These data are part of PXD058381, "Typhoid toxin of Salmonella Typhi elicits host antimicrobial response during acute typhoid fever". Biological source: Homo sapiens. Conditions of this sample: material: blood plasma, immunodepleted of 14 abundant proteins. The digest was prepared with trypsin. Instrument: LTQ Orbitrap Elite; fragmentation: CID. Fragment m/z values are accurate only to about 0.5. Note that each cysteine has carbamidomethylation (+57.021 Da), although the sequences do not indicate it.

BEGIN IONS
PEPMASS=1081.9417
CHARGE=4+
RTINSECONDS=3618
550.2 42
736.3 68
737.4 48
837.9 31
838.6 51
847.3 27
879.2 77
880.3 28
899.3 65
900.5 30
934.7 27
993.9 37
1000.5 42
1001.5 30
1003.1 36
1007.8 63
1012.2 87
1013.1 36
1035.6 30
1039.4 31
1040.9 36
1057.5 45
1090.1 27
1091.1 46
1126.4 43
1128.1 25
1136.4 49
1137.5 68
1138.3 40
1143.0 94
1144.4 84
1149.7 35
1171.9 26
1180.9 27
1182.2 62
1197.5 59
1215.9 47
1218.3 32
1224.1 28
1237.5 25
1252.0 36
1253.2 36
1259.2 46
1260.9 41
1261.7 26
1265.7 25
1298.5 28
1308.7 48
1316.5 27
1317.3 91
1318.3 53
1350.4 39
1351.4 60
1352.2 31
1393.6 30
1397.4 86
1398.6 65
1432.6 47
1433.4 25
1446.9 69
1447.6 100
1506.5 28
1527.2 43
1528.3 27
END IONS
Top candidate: FDPCQCAPCPNNGRPTLSGTECLCVCQSGTYGENCEK with an M+1 precursor
Estimated probability: 75%
Lower-ranked matches: FDPCQCAPCPNN(deam)GRPTLSGTECLCVCQSGTYGENCEK, probability 10%; another sequence or form, probability 15%
Protein: Complement component C6 (C6, P13671)
Residues: 518-554
Fragment assignments under the best match: 550.2 (y4+), 736.3 (y6+), 837.9 (b14++), 879.2 (b7+), 880.3 (b7+ iso1), 899.3 (y7+), 900.5 (y7+ iso1), 1000.5 (y8+), 1001.5 (y8+ iso1), 1057.5 (y9+), 1126.4 (y19++), 1136.4 (b9+), 1144.4 (y10+), 1171.9 (b21-H2O++ or b21-NH3++), 1180.9 (b21++), 1260.9 (b22++), 1317.3 (b23++), 1397.4 (b24++), 1432.6 (y12+), 1446.9 (b25++)